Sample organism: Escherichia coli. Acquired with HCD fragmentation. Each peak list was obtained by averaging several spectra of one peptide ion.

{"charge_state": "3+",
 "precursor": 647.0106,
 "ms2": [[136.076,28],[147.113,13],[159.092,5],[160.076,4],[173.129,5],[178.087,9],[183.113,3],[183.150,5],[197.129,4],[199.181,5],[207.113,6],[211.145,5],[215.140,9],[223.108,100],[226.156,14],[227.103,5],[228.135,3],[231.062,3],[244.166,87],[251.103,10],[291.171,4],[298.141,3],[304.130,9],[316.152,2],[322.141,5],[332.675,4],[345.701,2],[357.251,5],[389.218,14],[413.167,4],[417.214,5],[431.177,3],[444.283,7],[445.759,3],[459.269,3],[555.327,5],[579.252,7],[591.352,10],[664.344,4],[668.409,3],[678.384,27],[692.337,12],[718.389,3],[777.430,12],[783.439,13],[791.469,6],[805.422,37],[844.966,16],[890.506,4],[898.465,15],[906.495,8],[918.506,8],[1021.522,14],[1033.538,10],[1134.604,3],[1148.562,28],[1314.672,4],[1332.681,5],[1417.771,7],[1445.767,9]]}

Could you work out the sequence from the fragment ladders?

Since the precursor at m/z 647.0106 has charge 3+, its neutral mass is 1938.010 Da.

y ladder, read from the C-terminal end, beginning with water plus a proton (19.018):
y1 147.113: +128.095 = K
y2 244.166: +97.053 = P
y3 357.251: +113.085 = L/I
y4 444.283: +87.032 = S
y5 591.352: +147.069 = F
y6 678.384: +87.032 = S
y7 791.469: +113.085 = L/I
y8 906.495: +115.026 = D
y9 1021.522: +115.027 = D
y10 1134.604: +113.082 = L/I
From the last y ion up to MH+: 804.41 = a gap of unknown composition

Reading the b ions from the N-terminus, with a proton (1.007) as the start:
b2 251.103: +250.096 = a gap, perhaps C + F, or S + Y
b? 579.252: +328.149 = a gap of unknown composition
b? 692.337: +113.085 = L/I
b? 805.422: +113.085 = L/I
b? 918.506: +113.084 = L/I
b? 1033.538: +115.032 = D
b? 1148.562: +115.024 = D

These singly charged ions give only part of the sequence: [250.096 Da][328.149 Da]LLLDDLSFSLPK. Mass does not tell L from I, so L stands for either.

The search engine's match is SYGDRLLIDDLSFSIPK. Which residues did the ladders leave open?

250.096: SY, 250.095 by calculation
328.149: GDR, 328.150 by calculation
Total: 1938.010 Da calculated, 1938.010 Da from the precursor.

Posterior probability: 99%
Identified fragments: {"immonium Y": 136.076, "y1": 147.113, "int IP-28": 183.150, "int IP": 211.145, "a2": 223.108, "y2-18": 226.156, "int DD": 231.062, "y2": 244.166, "b2": 251.103, "int DLS-18": 298.141, "int SFS-18": 304.130, "int DLS": 316.152, "int SFS": 322.141, "y3": 357.251, "int DDLS": 431.177, "y4": 444.283, "b5": 579.252, "y5": 591.352, "a6": 664.344, "y6": 678.384, "b6": 692.337, "a7": 777.430, "y7": 791.469, "b7": 805.422, "y15^2": 844.966, "a8": 890.506, "y8": 906.495, "b8": 918.506, "y9": 1021.522, "b9": 1033.538, "y10": 1134.604, "b10": 1148.562}